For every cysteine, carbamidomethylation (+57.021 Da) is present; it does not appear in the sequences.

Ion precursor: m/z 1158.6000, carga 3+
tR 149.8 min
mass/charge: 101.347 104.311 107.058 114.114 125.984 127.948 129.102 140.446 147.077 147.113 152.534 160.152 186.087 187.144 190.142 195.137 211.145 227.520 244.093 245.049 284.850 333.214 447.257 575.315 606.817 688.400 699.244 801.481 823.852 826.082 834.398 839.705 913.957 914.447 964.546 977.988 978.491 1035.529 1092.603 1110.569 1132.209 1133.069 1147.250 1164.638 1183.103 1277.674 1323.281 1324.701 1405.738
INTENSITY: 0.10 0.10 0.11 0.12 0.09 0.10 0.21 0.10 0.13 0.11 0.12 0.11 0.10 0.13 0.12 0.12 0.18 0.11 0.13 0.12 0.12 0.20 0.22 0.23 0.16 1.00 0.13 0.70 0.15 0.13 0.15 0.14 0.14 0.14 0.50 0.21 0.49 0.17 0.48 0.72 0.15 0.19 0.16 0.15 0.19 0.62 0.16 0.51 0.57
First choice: PLEGSEDRIITITGTQDQIQNAQYLLQNSVK isolated at M+1 (0.70); alternatively PLEGSEDRIITITGTQDQ[+0.9840]IQNAQYLLQNSVK (0.10); alternatively PLEGSEDRIITITGTQ[+0.9840]DQIQNAQYLLQNSVK (0.05)
Protein: Heterogeneous nuclear ribonucleoprotein K (HNRNPK, P61978)
Neutral mass: 3472.778 Da (M+1 peak)
Assigned peaks, taking the likeliest candidate:
688.400 → y6
1110.569 → b10
801.481 → y7
1277.674 → y11
1405.738 → y12
1324.701 → b12
964.546 → y8
978.491 → b18^2+ 13C
1092.603 → y9
575.315 → y5
447.257 → y4
129.102 → y1-H2O
977.988 → b18^2+
333.214 → y3
211.145 → b2
913.957 → b17^2+
244.093 → internal-QD
147.113 → y1
186.087 → internal-NA

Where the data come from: The origin of the sample is Homo sapiens. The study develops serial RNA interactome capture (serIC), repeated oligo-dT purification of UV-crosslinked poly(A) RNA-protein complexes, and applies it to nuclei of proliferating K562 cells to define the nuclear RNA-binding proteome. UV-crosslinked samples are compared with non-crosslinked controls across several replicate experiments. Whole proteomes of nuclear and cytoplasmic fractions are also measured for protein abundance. Sample details: strain: K562; material: nuclear fraction; extract: total protein; method: nanoLC-MS/MS Q Exactive Plus, data-dependent. The data were collected using HCD fragmentation.